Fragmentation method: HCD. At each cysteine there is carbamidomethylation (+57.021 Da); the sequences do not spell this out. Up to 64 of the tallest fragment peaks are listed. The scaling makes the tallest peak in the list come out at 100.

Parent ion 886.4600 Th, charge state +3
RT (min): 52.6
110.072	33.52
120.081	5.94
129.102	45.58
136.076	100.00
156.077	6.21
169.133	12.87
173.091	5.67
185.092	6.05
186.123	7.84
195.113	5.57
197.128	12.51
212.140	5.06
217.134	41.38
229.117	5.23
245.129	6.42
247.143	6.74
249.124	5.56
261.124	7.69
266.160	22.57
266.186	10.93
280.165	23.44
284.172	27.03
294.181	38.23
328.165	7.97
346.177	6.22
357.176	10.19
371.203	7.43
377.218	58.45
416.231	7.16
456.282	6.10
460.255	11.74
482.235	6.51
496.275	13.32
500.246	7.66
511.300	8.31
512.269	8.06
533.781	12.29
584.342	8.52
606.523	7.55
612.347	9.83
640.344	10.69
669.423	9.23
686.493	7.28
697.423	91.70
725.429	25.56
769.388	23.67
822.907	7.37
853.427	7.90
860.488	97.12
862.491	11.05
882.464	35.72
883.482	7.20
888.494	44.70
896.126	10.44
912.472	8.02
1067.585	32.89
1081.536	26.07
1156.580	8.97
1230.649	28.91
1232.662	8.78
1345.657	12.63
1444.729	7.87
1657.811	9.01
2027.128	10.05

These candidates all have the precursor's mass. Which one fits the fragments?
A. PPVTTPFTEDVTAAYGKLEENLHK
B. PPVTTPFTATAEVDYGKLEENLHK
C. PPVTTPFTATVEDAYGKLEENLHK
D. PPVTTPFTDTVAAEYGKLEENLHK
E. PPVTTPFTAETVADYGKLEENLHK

PPVTTPFTATAEVDYGKLEENLHK, labeled B.

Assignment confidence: probable
Fragment annotation: 284.172 y2, 511.300 y4, 640.344 y5, 769.388 y6, 882.464 y7, 1067.585 y9, 1230.649 y10, 1345.657 y11, 1444.729 y12, 822.907 y14++, 1081.536 y19++, 195.113 b2, 294.181 b3, 496.275 b5, 912.472 b9, 129.102 y1-H2O, 266.160 y2-H2O, 377.218 b4-H2O, 266.186 a3, 169.133 PV-CO internal, 173.091 TA internal, 186.123 GK internal, 197.128 PV internal, 217.134 PF-CO internal, 229.117 EV internal, 245.129 PF internal, 249.124 FT internal, 328.165 TPF-H2O internal, 346.177 TPF internal, 357.176 ENL internal, 110.072 H immonium, 120.081 F immonium, 136.076 Y immonium